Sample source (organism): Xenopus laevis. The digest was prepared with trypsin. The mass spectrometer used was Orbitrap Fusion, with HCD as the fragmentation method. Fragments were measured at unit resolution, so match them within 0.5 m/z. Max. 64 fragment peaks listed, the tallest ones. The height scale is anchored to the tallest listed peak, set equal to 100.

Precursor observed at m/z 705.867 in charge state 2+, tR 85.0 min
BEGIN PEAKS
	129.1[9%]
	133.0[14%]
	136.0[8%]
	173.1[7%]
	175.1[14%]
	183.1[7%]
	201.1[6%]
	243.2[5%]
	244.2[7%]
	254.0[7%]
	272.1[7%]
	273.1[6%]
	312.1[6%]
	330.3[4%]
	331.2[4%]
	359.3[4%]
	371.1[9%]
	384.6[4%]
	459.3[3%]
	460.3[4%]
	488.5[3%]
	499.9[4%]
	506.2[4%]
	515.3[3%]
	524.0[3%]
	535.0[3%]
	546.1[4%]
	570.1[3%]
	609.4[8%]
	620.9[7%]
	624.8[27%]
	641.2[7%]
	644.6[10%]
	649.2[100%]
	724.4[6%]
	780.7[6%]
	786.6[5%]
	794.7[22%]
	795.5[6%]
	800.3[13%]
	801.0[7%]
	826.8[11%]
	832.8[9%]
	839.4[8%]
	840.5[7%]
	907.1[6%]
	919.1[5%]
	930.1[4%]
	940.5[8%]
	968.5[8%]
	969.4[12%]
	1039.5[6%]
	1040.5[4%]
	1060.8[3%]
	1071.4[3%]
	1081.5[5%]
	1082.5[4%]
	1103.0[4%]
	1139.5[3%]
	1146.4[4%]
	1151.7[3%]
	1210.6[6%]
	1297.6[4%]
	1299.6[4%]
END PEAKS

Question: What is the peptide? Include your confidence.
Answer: ISEIEDFAFLAR
Match confidence: 99%
Competing matches: none

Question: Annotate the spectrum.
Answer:
- 175.1: y(1) +R
- 359.3: y(3) +LA
- 506.2: y(4) +F
- 724.4: y(6) +FA
- 839.4: y(7) +D
- 968.5: y(8) +E
- 1081.5: y(9) +I
- 1210.6: y(10) +E
- 1297.6: y(11) +S
- 649.2: y(11)++
- 201.1: b(2) +IS
- 330.3: b(3) +E
- 183.1: b(2)-H2O
- 312.1: b(3)-H2O
- 173.1: a(2)
- 1082.5: y(9) M+1

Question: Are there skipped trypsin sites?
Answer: The peptide contains none.

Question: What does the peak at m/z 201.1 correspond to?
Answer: It is b(2) at m/z 201.1: the first 2 residues (IS), charge 1+.

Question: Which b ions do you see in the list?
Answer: b2 and b3.

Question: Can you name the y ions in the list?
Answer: y1, y3, y4, y6, y7, y8, y9, y10 and y11.